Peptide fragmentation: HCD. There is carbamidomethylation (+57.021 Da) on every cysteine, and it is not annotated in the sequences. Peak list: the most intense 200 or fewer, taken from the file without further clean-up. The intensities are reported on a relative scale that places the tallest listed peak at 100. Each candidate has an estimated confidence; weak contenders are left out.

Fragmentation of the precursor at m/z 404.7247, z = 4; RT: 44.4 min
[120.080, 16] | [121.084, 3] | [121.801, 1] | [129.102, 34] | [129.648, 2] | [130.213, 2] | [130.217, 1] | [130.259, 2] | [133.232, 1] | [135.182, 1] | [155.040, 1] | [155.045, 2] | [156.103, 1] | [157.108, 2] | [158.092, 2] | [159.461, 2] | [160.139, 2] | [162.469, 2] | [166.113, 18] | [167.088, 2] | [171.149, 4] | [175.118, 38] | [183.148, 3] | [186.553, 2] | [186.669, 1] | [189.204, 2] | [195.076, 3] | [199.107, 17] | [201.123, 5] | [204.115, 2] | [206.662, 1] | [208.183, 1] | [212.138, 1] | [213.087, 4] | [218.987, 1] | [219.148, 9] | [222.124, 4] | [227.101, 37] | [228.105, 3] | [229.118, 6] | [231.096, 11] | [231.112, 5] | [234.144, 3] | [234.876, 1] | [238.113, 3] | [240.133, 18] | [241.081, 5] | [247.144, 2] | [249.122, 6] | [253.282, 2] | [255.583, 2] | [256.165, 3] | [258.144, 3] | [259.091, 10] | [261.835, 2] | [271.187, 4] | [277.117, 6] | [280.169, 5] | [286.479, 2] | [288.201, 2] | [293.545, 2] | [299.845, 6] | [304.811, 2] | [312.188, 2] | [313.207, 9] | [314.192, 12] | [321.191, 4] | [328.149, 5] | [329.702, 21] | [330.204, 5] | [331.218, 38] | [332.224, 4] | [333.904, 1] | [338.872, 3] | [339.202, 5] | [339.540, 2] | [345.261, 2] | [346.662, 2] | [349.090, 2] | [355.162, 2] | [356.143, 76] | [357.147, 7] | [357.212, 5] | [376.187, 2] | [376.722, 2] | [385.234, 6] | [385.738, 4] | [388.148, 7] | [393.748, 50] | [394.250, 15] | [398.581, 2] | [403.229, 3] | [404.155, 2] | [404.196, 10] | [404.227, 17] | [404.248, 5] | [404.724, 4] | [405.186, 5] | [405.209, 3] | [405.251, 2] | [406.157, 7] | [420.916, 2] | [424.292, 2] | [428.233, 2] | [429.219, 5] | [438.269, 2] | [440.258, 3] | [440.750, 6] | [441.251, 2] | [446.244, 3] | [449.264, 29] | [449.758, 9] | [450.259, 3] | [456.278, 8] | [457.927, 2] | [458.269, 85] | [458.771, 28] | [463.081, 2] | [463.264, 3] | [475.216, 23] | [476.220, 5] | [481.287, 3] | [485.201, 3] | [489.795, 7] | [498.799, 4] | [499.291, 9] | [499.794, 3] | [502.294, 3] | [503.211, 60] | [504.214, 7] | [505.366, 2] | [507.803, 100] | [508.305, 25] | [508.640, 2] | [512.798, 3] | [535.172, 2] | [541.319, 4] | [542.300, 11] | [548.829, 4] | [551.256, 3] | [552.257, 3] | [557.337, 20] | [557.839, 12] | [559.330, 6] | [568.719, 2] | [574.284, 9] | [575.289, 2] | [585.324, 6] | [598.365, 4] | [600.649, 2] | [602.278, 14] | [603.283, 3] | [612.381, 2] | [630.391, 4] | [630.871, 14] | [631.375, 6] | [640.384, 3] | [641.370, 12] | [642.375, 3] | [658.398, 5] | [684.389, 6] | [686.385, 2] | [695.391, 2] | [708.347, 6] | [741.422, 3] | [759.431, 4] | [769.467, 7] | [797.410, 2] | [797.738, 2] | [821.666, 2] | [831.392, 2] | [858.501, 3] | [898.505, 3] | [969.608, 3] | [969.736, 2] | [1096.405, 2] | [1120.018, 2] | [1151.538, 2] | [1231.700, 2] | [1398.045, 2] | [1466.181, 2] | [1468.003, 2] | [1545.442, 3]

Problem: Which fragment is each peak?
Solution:
m/z 120.080: imm(F)
m/z 121.084: imm(F) isotope
m/z 157.108: y(1)-H2O
m/z 158.092: y(1)-NH3
m/z 166.113: y(2)++
m/z 175.118: y(1)
m/z 199.107: a(2)
m/z 201.123: internal VE-CO
m/z 219.148: internal FV-CO
m/z 227.101: b(2)
m/z 228.105: b(2) isotope
m/z 229.118: internal VE
m/z 231.096: internal EE-CO
m/z 240.133: internal EK-H2O
m/z 241.081: internal EE-H2O
m/z 247.144: internal FV
m/z 249.122: internal EF-CO
m/z 258.144: internal EK
m/z 259.091: internal EE
m/z 277.117: internal EF
m/z 280.169: y(4)++
m/z 313.207: y(2)-H2O
m/z 314.192: y(2)-NH3
m/z 321.191: y(5)-NH3++
m/z 328.149: a(3)
m/z 329.702: y(5)++
m/z 330.204: y(5)++ isotope
m/z 331.218: y(2)
m/z 332.224: y(2) isotope
m/z 338.872: y(8)+++
m/z 339.202: internal VEK-H2O
m/z 356.143: b(3)
m/z 357.147: b(3) isotope
m/z 357.212: internal VEK
m/z 376.187: internal EFV
m/z 385.234: y(6)-NH3++
m/z 385.738: y(6)-NH3++ isotope
m/z 388.148: internal EEF-H2O
m/z 393.748: y(6)++
m/z 394.250: y(6)++ isotope
m/z 404.724: p++++
m/z 406.157: internal EEF
m/z 420.916: y(10)+++
m/z 428.233: y(3)-H2O
m/z 429.219: y(3)-NH3
m/z 446.244: y(3)
m/z 449.264: y(7)-H2O++
m/z 449.758: y(7)-NH3++
m/z 450.259: y(7)-NH3++ isotope
m/z 456.278: internal VVEK
m/z 458.269: y(7)++
m/z 458.771: y(7)++ isotope
m/z 475.216: a(4)
m/z 476.220: a(4) isotope
m/z 485.201: b(4)-H2O
m/z 498.799: y(8)-H2O++
m/z 499.291: y(8)-NH3++
m/z 499.794: y(8)-NH3++ isotope
m/z 503.211: b(4)
m/z 504.214: b(4) isotope
m/z 507.803: y(8)++
m/z 508.305: y(8)++ isotope
m/z 541.319: y(4)-H2O
m/z 542.300: y(4)-NH3
m/z 548.829: y(9)-NH3++
m/z 557.337: y(9)++
m/z 557.839: y(9)++ isotope
m/z 559.330: y(4)
m/z 574.284: a(5)
m/z 575.289: a(5) isotope
m/z 602.278: b(5)
m/z 603.283: b(5) isotope
m/z 630.871: y(10)++
m/z 631.375: y(10)++ isotope
m/z 640.384: y(5)-H2O
m/z 641.370: y(5)-NH3
m/z 642.375: y(5)-NH3 isotope
m/z 658.398: y(5)
m/z 686.385: y(11)-H2O++
m/z 695.391: y(11)++
m/z 769.467: y(6)-NH3
m/z 898.505: y(7)-NH3

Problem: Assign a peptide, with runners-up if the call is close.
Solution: PEEFVVEKVLDRR, probability 0.99

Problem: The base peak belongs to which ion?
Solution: The annotation at m/z 507.803 is y(8)++, which stands for the last 8 residues (VEKVLDRR), charge 2+.

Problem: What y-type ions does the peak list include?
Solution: y1, y2, y3, y4, y5, y6, y7, y8, y9, y10 and y11.